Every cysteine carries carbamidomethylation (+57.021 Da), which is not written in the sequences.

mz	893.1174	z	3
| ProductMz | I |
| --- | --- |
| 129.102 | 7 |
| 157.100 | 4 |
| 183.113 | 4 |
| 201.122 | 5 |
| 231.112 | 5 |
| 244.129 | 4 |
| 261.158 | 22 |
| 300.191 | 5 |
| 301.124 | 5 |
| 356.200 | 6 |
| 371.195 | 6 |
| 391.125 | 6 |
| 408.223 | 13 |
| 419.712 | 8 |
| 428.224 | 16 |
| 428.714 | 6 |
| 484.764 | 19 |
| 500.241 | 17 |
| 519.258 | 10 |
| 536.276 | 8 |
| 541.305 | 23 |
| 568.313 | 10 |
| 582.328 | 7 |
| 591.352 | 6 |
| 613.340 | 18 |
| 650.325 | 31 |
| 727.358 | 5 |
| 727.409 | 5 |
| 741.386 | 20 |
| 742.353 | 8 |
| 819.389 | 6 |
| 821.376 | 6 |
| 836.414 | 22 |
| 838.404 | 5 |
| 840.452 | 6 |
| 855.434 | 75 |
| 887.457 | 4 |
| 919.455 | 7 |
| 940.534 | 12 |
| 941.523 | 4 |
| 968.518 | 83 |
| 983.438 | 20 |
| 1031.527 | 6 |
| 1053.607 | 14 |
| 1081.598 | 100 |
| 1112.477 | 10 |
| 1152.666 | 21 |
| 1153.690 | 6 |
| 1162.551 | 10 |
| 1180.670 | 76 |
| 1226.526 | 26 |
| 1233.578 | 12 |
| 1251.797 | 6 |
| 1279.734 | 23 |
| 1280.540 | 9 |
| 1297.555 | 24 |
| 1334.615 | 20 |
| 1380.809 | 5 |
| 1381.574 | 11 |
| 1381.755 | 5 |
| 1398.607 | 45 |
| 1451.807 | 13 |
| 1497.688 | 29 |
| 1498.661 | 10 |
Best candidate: LRDDIQNLLVVTANEM(ox)WNQFNK
Match confidence: almost certain
PTMs: oxidation on M16
Formula: C117H185N33O37S
Calculated mass: 2676.3330 Da
Share of listed intensity explained: 85%
Cleavages seen: 17 of 21
Peak identities:
129.102 → y1-H2O
183.113 → internal VT-H2O
201.122 → internal VT
244.129 → y2-NH3
261.158 → y2
300.191 → internal VVT
371.195 → b6(2+)
408.223 → y3
419.712 → b7-NH3(2+)
428.224 → b7(2+)
484.764 → b8(2+)
500.241 → b4
519.258 → y4-NH3
536.276 → y4
541.305 → b9(2+)
582.328 → b10-NH3(2+)
613.340 → b5
650.325 → y5
741.386 → b6
819.389 → y6-NH3
836.414 → y6
838.404 → b7-NH3
855.434 → b7
887.457 → prec-NH3(3+)
968.518 → b8
983.438 → y7
1053.607 → a9
1081.598 → b9
1112.477 → y8
1152.666 → a10
1180.670 → b10
1226.526 → y9
1279.734 → b11
1280.540 → y10-NH3
1297.555 → y10
1334.615 → y11-CH4SO
1380.809 → b12
1381.574 → y11-NH3
1398.607 → y11
1451.807 → b13
1497.688 → y12

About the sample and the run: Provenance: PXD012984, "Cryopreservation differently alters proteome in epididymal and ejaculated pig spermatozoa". Sample: Sus scrofa domesticus. Sample details: material: spermatozoa. Proteolysis was carried out with trypsin. Mass spectrometer used: TripleTOF 5600.